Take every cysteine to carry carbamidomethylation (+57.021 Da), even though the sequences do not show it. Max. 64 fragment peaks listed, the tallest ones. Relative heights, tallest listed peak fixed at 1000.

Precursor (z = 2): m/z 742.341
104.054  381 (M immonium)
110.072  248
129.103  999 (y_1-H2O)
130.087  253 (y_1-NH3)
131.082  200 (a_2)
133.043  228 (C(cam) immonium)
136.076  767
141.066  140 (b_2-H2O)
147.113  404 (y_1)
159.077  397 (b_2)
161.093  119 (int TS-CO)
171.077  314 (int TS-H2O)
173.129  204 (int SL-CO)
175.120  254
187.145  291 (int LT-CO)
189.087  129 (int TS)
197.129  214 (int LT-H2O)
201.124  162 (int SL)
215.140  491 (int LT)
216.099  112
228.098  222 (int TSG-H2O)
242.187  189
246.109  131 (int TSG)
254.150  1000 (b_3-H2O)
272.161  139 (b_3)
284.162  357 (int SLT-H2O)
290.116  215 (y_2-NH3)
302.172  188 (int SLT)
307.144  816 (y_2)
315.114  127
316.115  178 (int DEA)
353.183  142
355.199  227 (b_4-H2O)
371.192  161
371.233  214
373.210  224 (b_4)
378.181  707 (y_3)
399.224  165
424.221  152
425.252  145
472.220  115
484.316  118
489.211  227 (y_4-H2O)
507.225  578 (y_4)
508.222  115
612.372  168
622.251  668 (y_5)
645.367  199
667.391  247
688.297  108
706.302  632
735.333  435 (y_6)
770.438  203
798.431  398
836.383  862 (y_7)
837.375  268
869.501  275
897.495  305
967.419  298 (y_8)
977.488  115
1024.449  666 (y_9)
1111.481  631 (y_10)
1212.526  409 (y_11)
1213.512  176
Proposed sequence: ASLTSGMTLDEACK (firm)
PTMs: only the fixed ones | Elemental formula: C59H102N16O24S2 | Bond coverage: 12 of 13 | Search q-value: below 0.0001 | Source protein: Mitochondrial import inner membrane translocase subunit tim16 (un-4, Q7S6S4) | Residues: 49-62 | Precursor neutral mass: 1482.667 Da | Residues whose order the peaks leave open: A1-S2

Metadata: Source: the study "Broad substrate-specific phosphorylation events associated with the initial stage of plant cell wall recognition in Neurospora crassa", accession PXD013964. Source organism: Neurospora crassa. Sample details: strain: FGSC 2489; genotype: wild type; medium: Vogel's salts, pre-grown on 2% sucrose; treatment: cellobiose; dose: 0.5%; time: 2 minute. Peptides were generated by digestion with trypsin. These spectra were measured on Q Exactive.